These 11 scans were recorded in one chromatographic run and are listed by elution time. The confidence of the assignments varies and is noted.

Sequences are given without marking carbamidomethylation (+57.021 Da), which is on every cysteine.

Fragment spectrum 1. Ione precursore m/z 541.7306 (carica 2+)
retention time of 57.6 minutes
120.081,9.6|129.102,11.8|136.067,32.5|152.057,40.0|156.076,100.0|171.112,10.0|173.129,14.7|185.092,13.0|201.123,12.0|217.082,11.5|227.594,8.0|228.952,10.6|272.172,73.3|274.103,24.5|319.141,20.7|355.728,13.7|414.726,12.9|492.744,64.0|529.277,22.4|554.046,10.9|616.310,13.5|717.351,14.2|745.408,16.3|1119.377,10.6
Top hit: S(ph)PTTSPIYH, probability 50% or SPT(ph)TSPIYH, probability 50%
Marked peaks for the leading candidate:
mz,ion
156.08,y_1
492.74,precursor-H3PO4^2
529.28,y_4
319.14,y_2
717.35,y_6
616.31,y_5
185.09,int. SP

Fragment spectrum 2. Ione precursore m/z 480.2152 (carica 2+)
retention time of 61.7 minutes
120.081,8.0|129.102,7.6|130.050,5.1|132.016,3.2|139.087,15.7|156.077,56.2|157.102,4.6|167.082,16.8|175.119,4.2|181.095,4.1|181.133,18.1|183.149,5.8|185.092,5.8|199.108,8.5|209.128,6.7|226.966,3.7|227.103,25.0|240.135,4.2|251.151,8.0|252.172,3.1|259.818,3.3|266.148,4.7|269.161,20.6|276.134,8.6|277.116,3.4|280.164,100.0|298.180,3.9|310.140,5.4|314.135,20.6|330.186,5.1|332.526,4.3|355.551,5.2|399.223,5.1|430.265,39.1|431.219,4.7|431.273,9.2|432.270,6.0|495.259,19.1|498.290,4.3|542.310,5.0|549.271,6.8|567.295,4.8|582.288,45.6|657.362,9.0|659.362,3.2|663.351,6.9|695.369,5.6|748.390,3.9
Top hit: S(ph)PISPELH, probability 99%
Formula: C39H63N10O16P
Explained intensity: 57%
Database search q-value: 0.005
Marked peaks:
mz,ion
280.16,b_3-H3PO4
156.08,y_1
582.29,y_5
227.10,int. PE
314.14,int. SPE
269.16,y_2
495.26,y_4
167.08,b_2-H3PO4
199.11,int. PE-CO
251.15,y_2-H2O
185.09,int. SP
695.37,y_6

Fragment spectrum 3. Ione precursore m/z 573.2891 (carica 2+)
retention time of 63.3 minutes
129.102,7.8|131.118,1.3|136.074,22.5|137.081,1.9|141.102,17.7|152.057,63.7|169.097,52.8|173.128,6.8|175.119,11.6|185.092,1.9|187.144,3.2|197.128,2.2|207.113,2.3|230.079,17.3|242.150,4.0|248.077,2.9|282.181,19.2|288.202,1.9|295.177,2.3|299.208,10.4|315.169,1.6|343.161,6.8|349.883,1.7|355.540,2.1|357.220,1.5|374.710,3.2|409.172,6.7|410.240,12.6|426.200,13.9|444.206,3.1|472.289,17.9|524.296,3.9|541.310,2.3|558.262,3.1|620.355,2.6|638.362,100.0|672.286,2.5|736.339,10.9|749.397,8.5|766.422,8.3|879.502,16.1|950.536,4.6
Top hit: PALQPS(ph)PSIR, probability 98%
Formula: C47H81N14O17P
Explained intensity: 59%
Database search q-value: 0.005
Marked peaks:
mz,ion
638.36,y_6-H3PO4
169.10,b_2
282.18,b_3
472.29,y_4
141.10,a_2
879.50,y_8-H3PO4
410.24,b_4
175.12,y_1
736.34,y_6
766.42,y_7-H3PO4
950.54,y_9-H3PO4
242.15,int. LQ
524.30,precursor-H3PO4^2
541.31,y_5-H3PO4
288.20,y_2
185.09,int. PS

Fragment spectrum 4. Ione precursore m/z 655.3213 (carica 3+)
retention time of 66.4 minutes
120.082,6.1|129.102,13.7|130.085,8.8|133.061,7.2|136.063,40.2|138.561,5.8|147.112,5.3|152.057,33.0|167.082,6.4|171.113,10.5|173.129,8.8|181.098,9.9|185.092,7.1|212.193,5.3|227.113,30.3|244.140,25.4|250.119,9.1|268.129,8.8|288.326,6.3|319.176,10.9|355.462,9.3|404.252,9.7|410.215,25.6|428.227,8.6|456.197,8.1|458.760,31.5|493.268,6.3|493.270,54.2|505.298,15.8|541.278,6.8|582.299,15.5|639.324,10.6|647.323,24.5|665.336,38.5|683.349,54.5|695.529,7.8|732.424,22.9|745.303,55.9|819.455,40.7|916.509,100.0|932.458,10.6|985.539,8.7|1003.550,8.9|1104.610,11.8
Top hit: SRPSPGTPTS(ph)PSNLTSGLK, probability 85% or SRPSPGTPT(ph)SPSNLTSGLK, probability 5%
Formula: C79H135N24O32P
Explained intensity: 63%
Marked peaks for the leading candidate:
mz,ion
916.51,y_9
683.35,b_7
493.27,y_10-H3PO4^2
819.46,y_8
665.34,b_7-H2O
458.76,y_9^2
227.11,b_2-NH3
410.22,b_4-H2O
244.14,b_2
732.42,y_7
505.30,y_5
582.30,b_6
129.10,y_1-H2O
171.11,int. GL
404.25,y_4
130.09,y_1-NH3
985.54,y_10-H3PO4
428.23,b_4
185.09,int. PS
167.08,int. PS-H2O
147.11,y_1

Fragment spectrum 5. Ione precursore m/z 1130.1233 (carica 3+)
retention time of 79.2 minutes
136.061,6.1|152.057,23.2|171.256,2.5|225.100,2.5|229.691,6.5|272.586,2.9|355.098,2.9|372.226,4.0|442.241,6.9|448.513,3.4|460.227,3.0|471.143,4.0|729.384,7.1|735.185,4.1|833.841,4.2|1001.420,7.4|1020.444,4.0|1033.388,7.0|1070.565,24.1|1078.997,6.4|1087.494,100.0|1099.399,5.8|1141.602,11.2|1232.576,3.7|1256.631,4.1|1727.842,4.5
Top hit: S(ph)PHS(ph)PS(ph)PIATPPSQSSSCSDAPMLSTVHSAK, probability 75% or S(ph)PHS(ph)PSPIAT(ph)PPSQSSSCSDAPMLSTVHSAK, probability 5%
Marked peaks for the leading candidate:
mz,ion
1087.49,y_21^2
1070.57,y_10
1141.60,y_11
729.38,y_7
442.24,y_4
1256.63,y_12
735.19,b_6-H3PO4
471.14,b_4-H3PO4

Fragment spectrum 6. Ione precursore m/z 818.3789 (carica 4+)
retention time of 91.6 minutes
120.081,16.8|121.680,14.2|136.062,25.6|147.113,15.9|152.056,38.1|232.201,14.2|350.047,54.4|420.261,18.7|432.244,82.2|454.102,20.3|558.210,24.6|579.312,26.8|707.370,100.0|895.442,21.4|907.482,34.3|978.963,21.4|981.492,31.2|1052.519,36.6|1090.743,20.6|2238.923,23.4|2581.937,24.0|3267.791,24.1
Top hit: N(deam)GDS(ph)QHSASSANVFPKESPTQISIGAFPSTK, probability 45% or NGDS(ph)QHSASSAN(deam)VFPKESPTQISIGAFPSTK, probability 10%
Marked peaks for the leading candidate:
mz,ion
707.37,y_7
432.24,y_4
907.48,y_9
579.31,y_5
120.08,Imm-F
147.11,y_1

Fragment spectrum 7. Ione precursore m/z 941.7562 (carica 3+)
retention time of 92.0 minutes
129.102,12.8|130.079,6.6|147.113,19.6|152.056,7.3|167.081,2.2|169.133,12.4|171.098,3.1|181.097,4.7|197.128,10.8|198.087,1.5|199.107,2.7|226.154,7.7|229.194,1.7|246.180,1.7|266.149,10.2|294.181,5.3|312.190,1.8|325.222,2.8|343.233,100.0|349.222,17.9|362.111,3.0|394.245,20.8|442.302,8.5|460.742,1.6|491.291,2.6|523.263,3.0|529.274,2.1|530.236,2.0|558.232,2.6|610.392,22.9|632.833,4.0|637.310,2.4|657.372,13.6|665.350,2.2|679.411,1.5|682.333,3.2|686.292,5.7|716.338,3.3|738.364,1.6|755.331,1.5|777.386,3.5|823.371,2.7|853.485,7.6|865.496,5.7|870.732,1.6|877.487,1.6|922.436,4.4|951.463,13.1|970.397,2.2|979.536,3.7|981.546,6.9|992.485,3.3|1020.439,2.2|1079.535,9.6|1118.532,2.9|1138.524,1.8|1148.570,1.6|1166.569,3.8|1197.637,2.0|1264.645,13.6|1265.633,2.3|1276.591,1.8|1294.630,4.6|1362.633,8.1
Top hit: KPPAPPS(ph)PVQSQS(ph)PSTNWS(ph)PAVPVK, probability 98%
Formula: C117H186N31O44P3
Explained intensity: 79%
Marked peaks:
mz,ion
343.23,y_3
610.39,y_6
394.25,b_4
147.11,y_1
657.37,b_7-H3PO4
1264.65,y_12-H3PO4
951.46,b_9
129.10,y_1-H2O
169.13,int. PV-CO
197.13,int. PV
266.15,int. PPA
1079.54,b_10
442.30,y_4
1362.63,y_12
226.15,b_2
853.49,b_9-H3PO4
981.55,b_10-H3PO4
686.29,int. PPS(ph)PVQ
865.50,y_8-H3PO4
1294.63,b_12
632.83,y_12-H3PO4^2
1166.57,b_11
979.54,y_9-H3PO4
777.39,y_7
716.34,y_13-H3PO4^2
682.33,b_13-H3PO4^2
362.11,int. PPS(ph)
325.22,y_3-H2O
823.37,b_15^2
558.23,int. PPS(ph)PV
491.29,b_5
1276.59,b_12-H2O
246.18,y_2
1148.57,b_11-H2O
679.41,y_7-H3PO4

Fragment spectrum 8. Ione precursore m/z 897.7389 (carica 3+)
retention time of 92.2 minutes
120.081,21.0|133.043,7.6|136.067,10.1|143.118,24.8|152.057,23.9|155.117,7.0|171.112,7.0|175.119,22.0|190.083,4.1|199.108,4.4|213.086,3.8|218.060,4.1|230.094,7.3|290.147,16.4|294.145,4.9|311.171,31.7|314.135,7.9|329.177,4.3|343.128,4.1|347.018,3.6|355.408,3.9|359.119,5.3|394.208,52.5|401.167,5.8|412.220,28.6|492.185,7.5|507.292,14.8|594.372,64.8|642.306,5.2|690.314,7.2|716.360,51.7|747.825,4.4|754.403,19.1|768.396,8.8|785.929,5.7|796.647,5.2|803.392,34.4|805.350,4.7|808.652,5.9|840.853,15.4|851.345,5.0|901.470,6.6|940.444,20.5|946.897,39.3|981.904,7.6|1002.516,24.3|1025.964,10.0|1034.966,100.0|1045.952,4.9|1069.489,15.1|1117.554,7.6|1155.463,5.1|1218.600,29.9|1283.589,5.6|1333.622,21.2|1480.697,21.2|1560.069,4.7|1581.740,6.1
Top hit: S(ph)LQTLPTDSSTFDTDTFCPPRPK, probability 85% or SLQT(ph)LPTDSSTFDTDTFCPPRPK, probability 10%
Formula: C113H176N29O43PS
Explained intensity: 48%
Marked peaks for the leading candidate:
mz,ion
1034.97,y_18^2
594.37,y_5
311.17,b_3-H3PO4
1218.60,y_10
412.22,b_4-H3PO4
1002.52,y_8
1333.62,y_11
1480.70,y_12
120.08,Imm-F
754.40,y_6
1025.96,y_18-H2O^2
314.14,int. PTD
1117.55,y_9
133.04,Imm-C(cam)
492.19,b_4-H2O
171.11,int. PT-CO
901.47,y_7
1581.74,y_13
401.17,int. PTDS
199.11,int. PT

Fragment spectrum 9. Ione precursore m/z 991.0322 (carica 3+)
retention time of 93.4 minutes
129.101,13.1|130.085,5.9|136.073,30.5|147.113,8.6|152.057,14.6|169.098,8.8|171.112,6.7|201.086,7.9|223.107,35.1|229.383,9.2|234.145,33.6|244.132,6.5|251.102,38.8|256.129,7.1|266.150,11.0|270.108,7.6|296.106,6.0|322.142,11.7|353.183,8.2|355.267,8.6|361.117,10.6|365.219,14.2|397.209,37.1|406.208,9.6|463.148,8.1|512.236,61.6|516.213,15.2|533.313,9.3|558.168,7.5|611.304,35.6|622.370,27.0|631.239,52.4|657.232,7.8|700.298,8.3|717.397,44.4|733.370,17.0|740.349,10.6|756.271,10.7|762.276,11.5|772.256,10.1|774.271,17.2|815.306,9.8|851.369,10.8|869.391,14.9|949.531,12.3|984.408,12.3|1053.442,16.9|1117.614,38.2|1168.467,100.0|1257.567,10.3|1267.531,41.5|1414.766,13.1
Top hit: SYAECYPATMDDMAVDS(ph)DEEVDYSK, probability 99%
Formula: C120H176N27O53PS3
Explained intensity: 66%
Marked peaks:
mz,ion
1168.47,y_10-H3PO4
512.24,y_4
631.24,int. PATMDD
1267.53,y_11-H3PO4
251.10,b_2
397.21,y_3
611.30,y_5
223.11,a_2
234.15,y_2
136.07,Imm-Y
774.27,b_6
1053.44,y_9-H3PO4
516.21,int. PATMD
869.39,y_7
129.10,y_1-H2O
984.41,y_8
322.14,b_3
756.27,b_6-H2O
361.12,int. AEC
740.35,y_6
169.10,int. PA
147.11,y_1
463.15,int. TMDD
201.09,int. AE
171.11,int. AV
130.09,y_1-NH3

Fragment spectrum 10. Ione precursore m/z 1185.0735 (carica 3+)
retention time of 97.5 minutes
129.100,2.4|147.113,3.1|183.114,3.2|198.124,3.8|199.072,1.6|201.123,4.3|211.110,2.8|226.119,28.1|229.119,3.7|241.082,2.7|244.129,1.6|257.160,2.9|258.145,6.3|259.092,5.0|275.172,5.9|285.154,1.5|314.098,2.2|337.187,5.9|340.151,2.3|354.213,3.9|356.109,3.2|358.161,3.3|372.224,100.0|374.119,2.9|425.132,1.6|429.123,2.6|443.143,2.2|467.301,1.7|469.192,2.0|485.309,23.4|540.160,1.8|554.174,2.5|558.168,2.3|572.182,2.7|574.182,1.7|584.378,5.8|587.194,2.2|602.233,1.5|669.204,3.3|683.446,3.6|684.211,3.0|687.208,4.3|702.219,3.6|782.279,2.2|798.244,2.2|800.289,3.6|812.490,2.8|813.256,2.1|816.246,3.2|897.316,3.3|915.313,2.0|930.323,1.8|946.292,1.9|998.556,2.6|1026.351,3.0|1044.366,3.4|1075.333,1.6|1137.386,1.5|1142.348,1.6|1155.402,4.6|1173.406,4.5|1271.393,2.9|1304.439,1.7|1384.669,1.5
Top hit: EVEEDS(ph)EDEEMS(ph)EDEEDDSS(ph)GEEVVIPQK, probability 40% or EVEEDS(ph)EDEEMS(ph)EDEEDDS(ph)SGEEVVIPQK, probability 40% or EVEEDS(ph)EDEEMSEDEEDDS(ph)S(ph)GEEVVIPQK, probability 10%
Marked peaks for the leading candidate:
mz,ion
372.22,y_3
226.12,int. PQ
485.31,y_4
258.15,y_2-NH3
275.17,y_2
584.38,y_5
259.09,int. EE
1173.41,b_10-H3PO4
201.12,a_2
354.21,y_3-H2O
198.12,int. PQ-CO
229.12,b_2
800.29,b_7-H3PO4
683.45,y_6
1044.37,b_9-H3PO4
358.16,b_3
356.11,int. EED-H2O
147.11,y_1
374.12,int. EED
1271.39,b_10
257.16,y_2-H2O
211.11,b_2-H2O
812.49,y_7
241.08,int. EE-H2O
998.56,y_9
340.15,b_3-H2O
469.19,b_4-H2O
1304.44,b_11-H3PO4
467.30,y_4-H2O
1142.35,b_9
602.23,b_5
1384.67,y_13-H3PO4

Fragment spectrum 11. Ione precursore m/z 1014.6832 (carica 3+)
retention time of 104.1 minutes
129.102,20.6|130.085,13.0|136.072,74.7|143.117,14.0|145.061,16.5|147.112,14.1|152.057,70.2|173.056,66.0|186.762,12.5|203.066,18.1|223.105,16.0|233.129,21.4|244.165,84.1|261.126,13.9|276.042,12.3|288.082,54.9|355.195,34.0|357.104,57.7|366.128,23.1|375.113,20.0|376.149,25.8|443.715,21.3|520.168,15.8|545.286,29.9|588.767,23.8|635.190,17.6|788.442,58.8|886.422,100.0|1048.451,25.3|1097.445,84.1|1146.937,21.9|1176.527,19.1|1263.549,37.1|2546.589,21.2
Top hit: DGDSYDPY(ph)DFS(ph)DTEEEMPQVHT(ph)PK, probability 35% or DGDSYDPYDFS(ph)DT(ph)EEEMPQVHT(ph)PK, probability 20% or DGDSYDPY(ph)DFSDT(ph)EEEMPQVHT(ph)PK, probability 20%
Marked peaks for the leading candidate:
mz,ion
886.42,y_7
244.17,y_2
173.06,b_2
788.44,y_7-H3PO4
357.10,b_4-H2O
288.08,b_3
376.15,int. YDP
366.13,int. DSY
443.72,y_7^2
129.10,y_1-H2O
375.11,b_4
203.07,int. DS
635.19,b_6-H2O
145.06,a_2
520.17,b_5-H2O
147.11,y_1
130.09,y_1-NH3

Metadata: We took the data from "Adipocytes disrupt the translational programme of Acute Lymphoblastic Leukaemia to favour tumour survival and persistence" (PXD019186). Sample source (organism): Homo sapiens. Experimental condition: strain: Nalm-6; material: leukaemia cells isolated from co-culture; health: acute lymphoblastic leukaemia; medium: RPMI 1640 with 10% FBS; extract: phosphopeptides (TiO2 enrichment). Proteolysis was carried out with trypsin. Note that the instrument was Q Exactive.